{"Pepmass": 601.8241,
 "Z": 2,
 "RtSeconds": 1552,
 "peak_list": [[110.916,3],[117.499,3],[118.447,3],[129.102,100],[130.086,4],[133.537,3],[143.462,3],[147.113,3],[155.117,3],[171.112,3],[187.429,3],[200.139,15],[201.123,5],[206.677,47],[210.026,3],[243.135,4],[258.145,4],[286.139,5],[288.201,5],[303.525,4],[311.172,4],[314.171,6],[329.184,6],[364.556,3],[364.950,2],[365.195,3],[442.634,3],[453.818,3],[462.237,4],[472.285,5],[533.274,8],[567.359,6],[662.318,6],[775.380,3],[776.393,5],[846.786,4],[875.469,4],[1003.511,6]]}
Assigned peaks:
mz,ion
147.11,y1
462.24,y3
533.27,y4
662.32,y5
1003.51,y8
200.14,b2
329.18,b3
129.10,y1-H2O
130.09,y1-NH3
258.15,y2-H2O
311.17,b3-H2O
314.17,internal LEA
Possible identities: {"AKEVLEAWEK": 0.99}
Modified residues: none; Molecular formula: C55H87N13O17; Calculated mass: 1201.6343 Da; Precursor error: -0.5 ppm; Intensity explained: 55%; Bonds covered: 6 of 9; Species: Pyrococcus furiosus; Measured neutral mass: 1201.634 Da; Order not shown by the fragments: A1-K2, V4-L5, W8-E9

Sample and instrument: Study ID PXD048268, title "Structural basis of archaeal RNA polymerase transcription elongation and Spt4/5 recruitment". Organism of origin: Pyrococcus furiosus. Recorded for this sample: material: His-tag affinity eluate from cell lysate; genotype: His-tagged rpoD (RNA polymerase subunit D); treatment: pulldown bait: His-tagged RNA polymerase; time: 12 hours growth; medium: half-strength SME with yeast extract, peptone, pyruvate; setting: 95 °C, anaerobic. Protease for the digest: trypsin. Analysis was carried out on Q Exactive HF.